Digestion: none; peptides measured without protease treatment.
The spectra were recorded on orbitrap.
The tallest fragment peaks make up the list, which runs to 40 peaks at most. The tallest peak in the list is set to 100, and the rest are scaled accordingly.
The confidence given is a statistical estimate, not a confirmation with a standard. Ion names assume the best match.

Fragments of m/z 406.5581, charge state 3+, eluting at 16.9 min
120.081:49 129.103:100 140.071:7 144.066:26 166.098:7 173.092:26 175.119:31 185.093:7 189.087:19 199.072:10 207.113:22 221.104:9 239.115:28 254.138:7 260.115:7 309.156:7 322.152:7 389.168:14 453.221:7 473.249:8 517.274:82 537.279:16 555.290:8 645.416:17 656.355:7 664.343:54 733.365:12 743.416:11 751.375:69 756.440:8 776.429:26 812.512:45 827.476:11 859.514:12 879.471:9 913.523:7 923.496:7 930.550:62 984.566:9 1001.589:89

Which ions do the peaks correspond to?
y1: 175.12
y5: 645.42
y7: 859.51
y8: 930.55
y9: 1001.59
y6-17: 743.42
y8-17: 913.52
y9-17: 984.57
b2-18: 199.07
a2: 189.09

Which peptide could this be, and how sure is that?
* DTAAVDRSVKR (99%)